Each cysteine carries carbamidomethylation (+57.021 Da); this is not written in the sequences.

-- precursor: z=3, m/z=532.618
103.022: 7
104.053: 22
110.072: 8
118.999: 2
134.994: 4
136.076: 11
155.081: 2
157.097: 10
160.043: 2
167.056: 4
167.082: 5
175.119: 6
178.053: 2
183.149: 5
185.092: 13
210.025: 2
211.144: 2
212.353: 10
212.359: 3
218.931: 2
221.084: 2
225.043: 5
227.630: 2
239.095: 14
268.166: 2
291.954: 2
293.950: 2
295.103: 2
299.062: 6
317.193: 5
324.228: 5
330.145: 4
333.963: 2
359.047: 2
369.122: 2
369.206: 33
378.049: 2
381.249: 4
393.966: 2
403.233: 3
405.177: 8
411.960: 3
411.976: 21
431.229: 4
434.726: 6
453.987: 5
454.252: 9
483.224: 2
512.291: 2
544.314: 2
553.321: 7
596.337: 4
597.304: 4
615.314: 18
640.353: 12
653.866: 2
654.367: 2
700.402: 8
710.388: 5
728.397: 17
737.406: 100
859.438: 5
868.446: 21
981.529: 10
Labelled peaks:
| m/z | ion |
|---|---|
| 175.119 | y1 +R |
| 317.193 | y3 +AA |
| 454.252 | y4 +H |
| 227.630 | y4++ |
| 553.321 | y5 +V |
| 640.353 | y6 +S |
| 737.406 | y7 +P |
| 369.206 | y7++ |
| 868.446 | y8 +M |
| 434.726 | y8++ |
| 981.529 | y9 +L |
| 596.337 | y11++ +PL |
| 185.092 | b2 +PS |
| 405.177 | b4 +YG |
| 615.314 | b6 +PL |
| 728.397 | b7 +L |
| 859.438 | b8 +M |
| 167.082 | b2-H2O |
| 330.145 | b3-H2O |
| 597.304 | b6-H2O |
| 710.388 | b7-H2O |
| 157.097 | a2 |
| 700.402 | a7 |
| 155.081 | int GP |
| 183.149 | int PL-CO |
| 211.144 | int PL |
| 268.166 | int GPL |
| 324.228 | int PLL |
| 381.249 | int GPLL |
| 431.229 | int YGPL |
| 104.053 | imm(M) |
| 110.072 | imm(H) |
| 136.076 | imm(Y) |
Peptide: PSYGPLLMPSVHAAR
Posterior probability: 99%
Mods: none
Molecular formula: C72H114N20O19S
Backbone bonds with an ion: 10 of 14
Source protein: Transcription cofactor vestigial-like protein 3 (VGLL3, A8MV65)

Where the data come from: This one is from Homo sapiens. Experimental condition: strain: U2OS; material: cells; method: Q Exactive HF. Acquired with HCD fragmentation.